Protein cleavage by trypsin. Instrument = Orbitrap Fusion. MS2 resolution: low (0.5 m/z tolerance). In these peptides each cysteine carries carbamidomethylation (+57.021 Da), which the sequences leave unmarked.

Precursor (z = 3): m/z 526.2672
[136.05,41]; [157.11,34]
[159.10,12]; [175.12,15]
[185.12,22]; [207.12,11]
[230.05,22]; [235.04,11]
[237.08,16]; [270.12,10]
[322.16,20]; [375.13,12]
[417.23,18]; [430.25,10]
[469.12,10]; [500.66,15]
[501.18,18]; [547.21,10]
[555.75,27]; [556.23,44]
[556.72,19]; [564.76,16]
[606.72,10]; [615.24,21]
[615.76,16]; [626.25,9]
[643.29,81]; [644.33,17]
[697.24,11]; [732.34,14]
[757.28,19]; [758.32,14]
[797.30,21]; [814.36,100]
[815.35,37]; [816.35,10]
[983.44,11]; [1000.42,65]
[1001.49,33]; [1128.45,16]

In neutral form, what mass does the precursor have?
That works out to 1575.780 Da: (m/z − 1.00728) × 3.

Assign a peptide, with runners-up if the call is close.
- IAYTQWGNPENKR (99%)

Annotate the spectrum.
136.05 imm. Y | 157.11 a2 or y1-H2O | 159.10 imm. W | 175.12 y1 | 185.12 b2 | 322.16 y5++ | 417.23 y3 | 501.18 y8++ | 555.75 y9-H2O++ | 564.76 y9++ | 606.72 y10-NH3++ or y10-H2O++ | 615.24 y10++ | 626.25 y5-NH3 | 643.29 y5 | 644.33 y5 13C | 697.24 y11++ | 732.34 y12++ | 757.28 y6 | 797.30 y7-NH3 | 814.36 y7 | 815.35 y7 13C | 983.44 y8-NH3 | 1000.42 y8 | 1001.49 y8 13C | 1128.45 y9

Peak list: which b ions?
b2.

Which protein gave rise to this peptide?
Alpha/beta hydrolase fold (Tery_4162, Q10X56), residues 18 to 30.